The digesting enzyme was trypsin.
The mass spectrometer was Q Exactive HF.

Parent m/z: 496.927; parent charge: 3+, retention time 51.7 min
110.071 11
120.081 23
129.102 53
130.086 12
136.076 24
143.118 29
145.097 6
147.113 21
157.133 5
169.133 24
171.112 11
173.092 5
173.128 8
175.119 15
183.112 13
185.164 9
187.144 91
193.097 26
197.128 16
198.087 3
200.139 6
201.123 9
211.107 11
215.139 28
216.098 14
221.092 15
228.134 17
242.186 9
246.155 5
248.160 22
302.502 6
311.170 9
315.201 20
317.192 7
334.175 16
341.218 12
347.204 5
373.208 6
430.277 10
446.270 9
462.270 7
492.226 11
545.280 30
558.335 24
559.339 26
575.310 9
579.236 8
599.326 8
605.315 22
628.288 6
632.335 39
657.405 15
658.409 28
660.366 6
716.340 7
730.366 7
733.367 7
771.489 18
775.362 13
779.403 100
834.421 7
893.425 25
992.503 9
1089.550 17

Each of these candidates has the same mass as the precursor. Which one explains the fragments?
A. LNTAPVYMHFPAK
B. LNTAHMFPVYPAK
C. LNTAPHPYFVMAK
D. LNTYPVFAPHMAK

A.

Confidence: confident
Fragment ions: 147.113 = y1, 315.201 = y3, 462.270 = y4, 599.326 = y5, 730.366 = y6, 893.425 = y7, 992.503 = y8, 1089.550 = y9, 545.280 = y9++, 228.134 = b2, 129.102 = y1-H2O, 130.086 = y1-NH3, 201.123 = y2-NH3, 211.107 = b2-NH3, 311.170 = b3-H2O, 200.139 = a2, 579.236 = internal YMHF, 628.288 = internal PVYMH, 775.362 = internal PVYMHF, 110.071 = immonium H, 120.081 = immonium F, 136.076 = immonium Y
Likely co-fragmented peptide: IKISLTTQLEDTK (3+, m/z 497.29): 242.186 = b2, 248.160 = y2, 492.226 = y4, 605.315 = y5, 733.367 = y6, 834.421 = y7